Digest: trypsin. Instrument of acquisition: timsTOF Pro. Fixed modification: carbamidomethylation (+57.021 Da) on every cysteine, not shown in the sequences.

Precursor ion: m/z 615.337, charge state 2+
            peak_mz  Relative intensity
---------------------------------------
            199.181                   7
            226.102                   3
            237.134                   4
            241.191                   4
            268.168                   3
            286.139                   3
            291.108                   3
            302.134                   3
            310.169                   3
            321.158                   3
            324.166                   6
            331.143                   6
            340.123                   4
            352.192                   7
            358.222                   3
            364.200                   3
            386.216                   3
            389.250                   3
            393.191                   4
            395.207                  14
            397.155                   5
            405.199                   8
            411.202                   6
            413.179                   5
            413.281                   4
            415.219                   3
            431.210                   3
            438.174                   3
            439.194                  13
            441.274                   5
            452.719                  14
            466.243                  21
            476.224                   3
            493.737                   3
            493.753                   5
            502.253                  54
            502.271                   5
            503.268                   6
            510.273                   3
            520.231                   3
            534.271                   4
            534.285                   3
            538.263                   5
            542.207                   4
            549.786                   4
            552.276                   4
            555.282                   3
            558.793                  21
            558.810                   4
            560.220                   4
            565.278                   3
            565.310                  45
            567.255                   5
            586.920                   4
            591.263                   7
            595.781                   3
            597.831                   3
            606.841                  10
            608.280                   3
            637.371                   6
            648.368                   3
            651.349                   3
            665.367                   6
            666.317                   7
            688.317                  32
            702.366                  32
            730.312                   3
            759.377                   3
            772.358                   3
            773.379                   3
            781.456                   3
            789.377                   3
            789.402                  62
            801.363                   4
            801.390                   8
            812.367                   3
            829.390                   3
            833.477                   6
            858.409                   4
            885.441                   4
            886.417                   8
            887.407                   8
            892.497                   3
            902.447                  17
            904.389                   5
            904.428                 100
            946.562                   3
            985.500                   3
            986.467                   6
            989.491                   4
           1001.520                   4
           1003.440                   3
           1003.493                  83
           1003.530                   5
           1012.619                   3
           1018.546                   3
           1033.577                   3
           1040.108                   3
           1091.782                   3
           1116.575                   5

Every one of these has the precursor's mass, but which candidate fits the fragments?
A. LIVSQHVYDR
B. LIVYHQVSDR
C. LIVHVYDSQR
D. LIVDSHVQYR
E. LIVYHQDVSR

D, LIVDSHVQYR. Series b and y, matched ions: 8 for A, 6 for B, 6 for C, 14 for D and 6 for E.

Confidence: secure
Interpreted peaks: 199.181 = a2, 237.134 = HV internal, 302.134 = VDS internal, 321.158 = y2-NH3, 324.166 = SHV internal, 340.123 = DSH internal, 395.207 = y6²⁺, 415.219 = IVDS internal, 439.194 = VDSH internal, 441.274 = b4, 452.719 = y7²⁺, 466.243 = y3, 493.737 = y8-NH3²⁺, 502.253 = y8²⁺, 549.786 = y9-H2O²⁺, 558.793 = y9²⁺, 565.310 = y4, 637.371 = a6, 665.367 = b6, 702.366 = y5, 772.358 = y6-NH3, 789.402 = y6, 886.417 = y7-H2O, 887.407 = y7-NH3, 892.497 = b8, 904.428 = y7, 985.500 = y8-H2O, 986.467 = y8-NH3, 1003.493 = y8, 1116.575 = y9